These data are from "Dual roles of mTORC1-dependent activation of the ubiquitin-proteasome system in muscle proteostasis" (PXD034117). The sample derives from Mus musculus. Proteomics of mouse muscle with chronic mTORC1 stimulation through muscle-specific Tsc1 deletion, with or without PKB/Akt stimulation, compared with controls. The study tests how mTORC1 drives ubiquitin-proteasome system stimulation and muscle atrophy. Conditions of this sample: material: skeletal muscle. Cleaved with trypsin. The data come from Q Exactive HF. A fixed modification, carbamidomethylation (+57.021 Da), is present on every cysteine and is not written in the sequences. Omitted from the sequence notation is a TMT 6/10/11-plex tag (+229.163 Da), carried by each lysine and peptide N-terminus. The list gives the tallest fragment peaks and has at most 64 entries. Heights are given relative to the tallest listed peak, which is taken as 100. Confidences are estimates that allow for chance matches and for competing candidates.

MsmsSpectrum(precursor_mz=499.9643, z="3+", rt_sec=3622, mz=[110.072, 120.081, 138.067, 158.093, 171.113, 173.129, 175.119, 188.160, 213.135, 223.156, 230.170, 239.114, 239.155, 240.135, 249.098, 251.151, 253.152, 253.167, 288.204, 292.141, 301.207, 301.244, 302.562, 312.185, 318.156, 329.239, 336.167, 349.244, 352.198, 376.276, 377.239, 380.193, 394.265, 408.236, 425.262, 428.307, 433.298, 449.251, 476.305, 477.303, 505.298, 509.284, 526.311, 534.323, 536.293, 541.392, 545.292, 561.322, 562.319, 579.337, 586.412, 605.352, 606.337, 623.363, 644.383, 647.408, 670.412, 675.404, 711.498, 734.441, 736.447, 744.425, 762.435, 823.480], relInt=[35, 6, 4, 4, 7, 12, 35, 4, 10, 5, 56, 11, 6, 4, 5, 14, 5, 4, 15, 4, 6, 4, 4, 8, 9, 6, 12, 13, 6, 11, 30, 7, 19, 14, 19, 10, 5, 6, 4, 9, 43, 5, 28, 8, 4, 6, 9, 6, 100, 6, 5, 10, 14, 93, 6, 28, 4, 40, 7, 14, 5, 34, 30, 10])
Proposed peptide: FQGLSLPTHLR
Estimated probability: 0.99
Lower-ranked matches: none in contention
Modifications: only the fixed ones
Elemental formula: C66[13C]4H113N18[15N]O17
Calculated monoisotopic mass: 1496.8666 Da
Mass error: +3.0 ppm
Matched intensity: 83%
Backbone bonds with an ion: 10 of 10
Protein match: Large ribosomal subunit protein mL39 (Mrpl39, Q9JKF7)
Protein positions: 294-304
Protein's organism: Mus musculus
Measured neutral mass: 1496.871 Da
Residues the ladder does not order: none
Explained peaks: y1+ at 175.119, y2+ at 288.204, y3+ at 425.262, y3++ at 213.135, y4+ at 526.311, y5+ at 623.363, y5++ at 312.185, y6+ at 736.447, y7+ at 823.480, y10++ at 561.322, b1+ at 377.239, b2+ at 505.298, b3+ at 562.319, b4+ at 675.404, b5+ at 762.435, y1-NH3+ at 158.093, y3-NH3+ at 408.236, y4-NH3+ at 509.284, y5-H2O+ at 605.352, y5-NH3+ at 606.337, b3-NH3+ at 545.292, b5-H2O+ at 744.425, a1+ at 349.244, a2+ at 477.303, a3+ at 534.323, a4+ at 647.408, a5+ at 734.441, int(GL) at 171.113, int(HL-CO) at 223.156, int(TH) at 239.114, int(HL) at 251.151, int(PTH-H2O) at 318.156, int(PTH) at 336.167, int(THL) at 352.198, int(LPTH) at 449.251, H immonium at 110.072, F immonium at 120.081, cleaved tag at 230.170